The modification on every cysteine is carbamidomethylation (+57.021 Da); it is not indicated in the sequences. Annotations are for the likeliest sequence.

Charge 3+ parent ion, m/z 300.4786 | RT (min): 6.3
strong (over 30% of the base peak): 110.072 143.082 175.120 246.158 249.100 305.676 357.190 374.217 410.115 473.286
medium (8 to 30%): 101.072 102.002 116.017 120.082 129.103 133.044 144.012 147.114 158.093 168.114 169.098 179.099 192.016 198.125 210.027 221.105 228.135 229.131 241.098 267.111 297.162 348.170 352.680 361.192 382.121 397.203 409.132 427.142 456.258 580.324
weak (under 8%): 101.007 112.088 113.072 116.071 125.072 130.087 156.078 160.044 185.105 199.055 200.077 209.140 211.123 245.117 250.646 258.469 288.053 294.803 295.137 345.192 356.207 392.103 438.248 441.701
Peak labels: 175.120: y1 +R | 246.158: y2 +A | 374.217: y3 +Q | 473.286: y4 +V | 305.676: y5^2 +H | 427.142: b3 +CEH | 158.093: y1-NH3 | 229.131: y2-NH3 | 356.207: y3-H2O | 357.190: y3-NH3 | 179.099: y3-NH3^2 | 456.258: y4-NH3 | 297.162: y5-NH3^2 | 361.192: y6-H2O^2 | 409.132: b3-H2O | 133.044: a1 | 294.803: precursor-NH3^3 | 228.135: internal-VQ | 249.100: internal-EH-H2O | 267.111: internal-EH | 101.072: immonium Q | 110.072: immonium H | 112.088: immonium R-NH3 | 295.137: precursor-NH3^3 isotope
First choice: CEHVQAR (confidence 0.99)
Modified residues: only the fixed ones; Formula: C35H58N14O12S; Error: +6.7 ppm; Matched intensity: 61%; Cleavages seen: 5 of 6; Protein match: Cytochrome P450 1A2 (CYP1A2, P05177); Order not shown by the fragments: C1-E2

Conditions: The sample under study is from Homo sapiens. Sample conditions: method: Q Exactive, LC-MS/MS. Peptides were generated by digestion with trypsin. Fragmentation method: HCD.